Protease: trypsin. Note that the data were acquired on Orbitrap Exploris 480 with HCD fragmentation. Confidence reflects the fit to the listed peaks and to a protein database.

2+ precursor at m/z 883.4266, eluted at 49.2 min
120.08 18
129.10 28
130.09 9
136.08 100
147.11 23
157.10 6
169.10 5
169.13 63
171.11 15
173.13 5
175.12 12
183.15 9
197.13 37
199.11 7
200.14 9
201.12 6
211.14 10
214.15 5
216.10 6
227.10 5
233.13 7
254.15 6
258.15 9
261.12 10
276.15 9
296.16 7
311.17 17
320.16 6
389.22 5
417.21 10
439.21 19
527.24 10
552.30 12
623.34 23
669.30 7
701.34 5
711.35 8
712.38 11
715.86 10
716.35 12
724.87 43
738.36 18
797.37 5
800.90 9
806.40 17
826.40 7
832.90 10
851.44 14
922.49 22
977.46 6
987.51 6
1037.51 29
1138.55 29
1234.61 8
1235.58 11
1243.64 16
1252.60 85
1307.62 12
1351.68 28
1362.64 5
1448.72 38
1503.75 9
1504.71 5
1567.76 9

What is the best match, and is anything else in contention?
1. TPPYPLDALEPYM(ox)SR, firm, 99%

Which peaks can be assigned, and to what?
immonium Y 136.08 | a2 171.11 | y1 175.12 | b2 199.11 | b3 296.16 | y5 669.30 | y14-CH4SO(2+) 800.90 | y14(2+) 832.90 | y11 1307.62 | y13-CH4SO 1503.75 | b13 1504.71 | y13 1567.76

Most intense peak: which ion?
Assignment for m/z 136.08: immonium Y, i.e. the immonium ion of tyrosine.

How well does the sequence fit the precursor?
Theory gives m/z 883.4269; the error is then -0.4 ppm.

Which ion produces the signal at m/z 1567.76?
The ion observed at m/z 1567.76 is y13. It represents the last 13 residues (PYPLDALEPYMSR), charge 1+.